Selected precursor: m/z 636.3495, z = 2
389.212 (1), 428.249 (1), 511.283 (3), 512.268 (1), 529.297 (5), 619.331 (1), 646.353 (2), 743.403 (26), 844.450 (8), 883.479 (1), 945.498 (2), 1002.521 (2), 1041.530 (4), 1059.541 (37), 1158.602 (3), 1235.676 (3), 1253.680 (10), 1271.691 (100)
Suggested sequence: LVGGTTPGK[Lactyl]GGQK (90%)
PTMs: lactylation on K9
Theoretical neutral mass: 1270.6881 Da
Protein match: Succinate--CoA ligase [ADP/GDP-forming] subunit alpha, mitochondrial (Suclg1, Q9WUM5)
Species: Mus musculus
Order taken from the database: G8-K9, G10-K13
Assigned peaks: [(389.212, "y(4)"), (428.249, "b(5)"), (511.283, "b(6)-18"), (529.297, "b(6)"), (646.353, "y(6)"), (743.403, "y(7)"), (844.450, "y(8)"), (883.479, "b(9)"), (945.498, "y(9)"), (1002.521, "y(10)"), (1041.530, "y(11)-18"), (1059.541, "y(11)"), (1158.602, "y(12)"), (1271.691, "prec")]

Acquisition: Derived from Mus musculus. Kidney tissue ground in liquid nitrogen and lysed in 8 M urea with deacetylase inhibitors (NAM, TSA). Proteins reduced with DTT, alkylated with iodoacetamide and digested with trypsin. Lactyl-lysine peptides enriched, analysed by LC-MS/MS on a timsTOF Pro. Proteolytic enzyme: trypsin. Acquisition instrument: timsTOF Pro. The software merged each recognised isotope cluster into one peak at charge 1.